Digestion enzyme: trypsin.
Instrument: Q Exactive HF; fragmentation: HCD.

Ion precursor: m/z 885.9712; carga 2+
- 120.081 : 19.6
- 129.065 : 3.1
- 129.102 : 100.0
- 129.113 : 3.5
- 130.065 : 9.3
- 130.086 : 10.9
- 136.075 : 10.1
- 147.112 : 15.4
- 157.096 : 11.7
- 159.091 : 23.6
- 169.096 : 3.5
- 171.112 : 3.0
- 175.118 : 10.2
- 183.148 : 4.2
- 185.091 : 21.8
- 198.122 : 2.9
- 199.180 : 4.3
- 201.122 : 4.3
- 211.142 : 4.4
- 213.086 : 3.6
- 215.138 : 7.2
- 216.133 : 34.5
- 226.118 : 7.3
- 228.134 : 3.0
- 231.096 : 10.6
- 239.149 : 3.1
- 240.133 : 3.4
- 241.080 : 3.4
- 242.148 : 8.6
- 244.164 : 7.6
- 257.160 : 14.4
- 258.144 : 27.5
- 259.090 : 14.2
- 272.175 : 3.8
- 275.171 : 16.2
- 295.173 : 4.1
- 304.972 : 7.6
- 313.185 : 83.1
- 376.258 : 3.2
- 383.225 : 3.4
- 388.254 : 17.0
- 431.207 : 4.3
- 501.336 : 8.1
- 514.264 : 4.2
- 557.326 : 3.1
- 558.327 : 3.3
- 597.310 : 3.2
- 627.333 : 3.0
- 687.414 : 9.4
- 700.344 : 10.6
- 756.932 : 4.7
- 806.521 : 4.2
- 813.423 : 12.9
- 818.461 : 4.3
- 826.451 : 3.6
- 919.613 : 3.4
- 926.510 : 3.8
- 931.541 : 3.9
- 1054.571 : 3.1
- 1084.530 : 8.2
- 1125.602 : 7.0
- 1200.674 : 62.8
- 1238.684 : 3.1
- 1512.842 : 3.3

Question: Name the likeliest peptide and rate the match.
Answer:
* EEPSKPATLMWLIQK	99%

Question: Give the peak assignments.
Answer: y1-18 = 129.102, PSK internal = 313.185, y10 = 1200.674, y2-17 = 258.144, imm(W) = 159.091, y3 = 388.254, y2 = 275.171, y1 = 147.112, y2-18 = 257.160, b2 = 259.090, y1-17 = 130.086, a2 = 231.096, PATLMW internal = 700.344, y5 = 687.414, b10 = 1084.530, y4 = 501.336, y13^2 = 756.932, LMW internal = 431.207, y6 = 818.461, PATLM internal = 514.264, PSK-18 internal = 295.173, y7 = 931.541, b2-18 = 241.080, PATL internal = 383.225, y13 = 1512.842

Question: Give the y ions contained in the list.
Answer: y1, y2, y3, y4, y5, y6, y7, y10 and y13.

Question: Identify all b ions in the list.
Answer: b2 and b10.

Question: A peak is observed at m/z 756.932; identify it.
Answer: Ion y13^2 is the peak at m/z 756.932: the last 13 residues (PSKPATLMWLIQK), charge 2+.

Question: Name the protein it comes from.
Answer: Small subunit processome component 20 homolog (Utp20, Q5XG71), residues 2614 to 2628.